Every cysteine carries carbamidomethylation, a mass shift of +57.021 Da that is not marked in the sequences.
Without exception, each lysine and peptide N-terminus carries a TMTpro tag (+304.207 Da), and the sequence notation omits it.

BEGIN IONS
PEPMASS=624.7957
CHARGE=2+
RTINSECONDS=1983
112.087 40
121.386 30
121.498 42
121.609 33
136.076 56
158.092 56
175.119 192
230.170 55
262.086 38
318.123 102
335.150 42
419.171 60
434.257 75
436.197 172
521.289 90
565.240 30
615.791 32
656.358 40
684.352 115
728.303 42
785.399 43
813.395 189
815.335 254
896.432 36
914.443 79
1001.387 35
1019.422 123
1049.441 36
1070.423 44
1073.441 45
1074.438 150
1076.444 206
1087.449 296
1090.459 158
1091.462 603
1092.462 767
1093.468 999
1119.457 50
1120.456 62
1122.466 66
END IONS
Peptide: ESYETCR [99%]
Bonds covered: 6 of 6
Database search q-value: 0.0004
Observed mass: 1247.577 Da
Matched peaks:
  175.119 y1+
  335.150 y2+
  436.197 y3+
  565.240 y4+
  728.303 y5+
  815.335 y6+
  434.257 b1+
  521.289 b2+
  684.352 b3+
  813.395 b4+
  914.443 b5+
  158.092 y1-NH3+
  318.123 y2-NH3+
  419.171 y3-NH3+
  896.432 b5-H2O+
  656.358 a3+
  785.399 a4+
  615.791 p-H2O++
  112.087 imm R-NH3
  136.076 imm Y

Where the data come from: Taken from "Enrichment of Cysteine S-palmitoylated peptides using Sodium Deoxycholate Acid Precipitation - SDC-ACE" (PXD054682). The study's record names Acyrthosiphon pisum and Mus musculus. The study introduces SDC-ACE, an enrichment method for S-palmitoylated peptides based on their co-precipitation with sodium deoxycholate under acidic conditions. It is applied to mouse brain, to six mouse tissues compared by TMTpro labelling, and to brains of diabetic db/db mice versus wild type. The sample: material: tissue membrane protein fraction (pooled TMT mix of six tissues); tmt channels: kidney, heart, brain, liver, brown adipose tissue, white adipose tissue (2 replicates each), tissue mixture; extract: SDC-ACE enriched de-palmitoylated peptides; method: TMTpro labelling, high pH RP fractionation, Orbitrap Exploris 480, HCD; fraction: high pH fraction 04. Proteolysis: trypsin. Fragmentation type: HCD.